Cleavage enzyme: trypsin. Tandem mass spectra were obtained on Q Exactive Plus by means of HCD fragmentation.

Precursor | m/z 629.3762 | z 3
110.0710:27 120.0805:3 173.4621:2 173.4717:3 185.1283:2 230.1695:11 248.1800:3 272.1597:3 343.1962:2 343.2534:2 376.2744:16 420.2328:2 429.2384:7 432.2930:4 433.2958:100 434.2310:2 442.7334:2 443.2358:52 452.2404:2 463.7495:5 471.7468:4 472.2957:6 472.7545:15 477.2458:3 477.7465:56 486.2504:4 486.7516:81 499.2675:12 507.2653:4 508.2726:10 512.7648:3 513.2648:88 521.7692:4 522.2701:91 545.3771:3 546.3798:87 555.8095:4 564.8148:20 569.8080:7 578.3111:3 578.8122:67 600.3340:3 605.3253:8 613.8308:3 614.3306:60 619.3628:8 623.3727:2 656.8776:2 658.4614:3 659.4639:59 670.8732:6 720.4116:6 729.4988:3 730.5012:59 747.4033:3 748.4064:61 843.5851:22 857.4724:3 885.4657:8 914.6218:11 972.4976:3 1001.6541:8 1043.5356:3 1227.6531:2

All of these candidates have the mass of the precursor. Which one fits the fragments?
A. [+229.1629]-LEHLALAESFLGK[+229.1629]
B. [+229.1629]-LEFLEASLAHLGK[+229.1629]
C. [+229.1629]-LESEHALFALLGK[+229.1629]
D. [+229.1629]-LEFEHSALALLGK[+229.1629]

Candidate D.

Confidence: almost certain, 99%
What each peak is: y1 (376.2744) | y2 (433.2958) | y3 (546.3798) | y4 (659.4639) | y5 (730.5012) | y6 (843.5851) | y7 (914.6218) | y8 (1001.6541) | b1 (343.2534) | b2 (472.2957) | b3 (619.3628) | b4 (748.4064) | b5 (885.4657) | b5(2+) (443.2358) | b6 (972.4976) | b6(2+) (486.7516) | b7 (1043.5356) | b7(2+) (522.2701) | b8(2+) (578.8122) | b9 (1227.6531) | b9(2+) (614.3306) | b10(2+) (670.8732) | b5-H2O(2+) (434.2310) | b6-H2O(2+) (477.7465) | b7-H2O(2+) (513.2648) | b8-H2O(2+) (569.8080) | b9-H2O(2+) (605.3253) | a4 (720.4116) | a5 (857.4724) | prec-H2O(3+) (623.3727) | int AL (185.1283) | int SAL (272.1597) | int SALA (343.1962) | imm(H) (110.0710) | imm(F) (120.0805) | whole tag (230.1695)